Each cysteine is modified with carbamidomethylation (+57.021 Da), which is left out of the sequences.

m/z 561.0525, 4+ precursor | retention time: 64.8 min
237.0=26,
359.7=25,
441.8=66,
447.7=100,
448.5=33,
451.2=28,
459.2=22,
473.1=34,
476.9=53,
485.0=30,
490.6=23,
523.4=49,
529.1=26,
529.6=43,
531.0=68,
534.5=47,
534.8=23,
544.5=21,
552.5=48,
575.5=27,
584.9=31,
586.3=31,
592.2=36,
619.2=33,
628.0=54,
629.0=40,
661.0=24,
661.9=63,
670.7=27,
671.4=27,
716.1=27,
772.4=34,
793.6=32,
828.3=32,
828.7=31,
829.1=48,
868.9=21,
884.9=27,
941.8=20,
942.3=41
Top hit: AYKHIGVAISGNEEDALLVNK
Probability: 90%
Modified residues: none; Chemical formula: C99H161N27O32; Matched intensity: 29%; Bonds covered: 7 of 20; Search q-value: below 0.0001; Protein match: Universal stress protein D (uspD, P67090); Species: Escherichia coli; Neutral mass: 2240.181 Da; Order not fixed by the main ion series: A1-E13, N20-K21
Peak labels:
237.0 y4^2
447.7 b13^3
451.2 y8^2
473.1 y4
490.6 b14^3
529.1 b15^3
586.3 y5
661.0 b19^3
670.7 b13^2
772.4 y7
828.3 b16^2
884.9 b17^2
941.8 b18^2

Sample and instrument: Derived from Escherichia coli. The sample: material: cells. enzyme=trypsin. These spectra were measured on LTQ Orbitrap Elite. The fragment scans are low resolution (about ±0.5 m/z).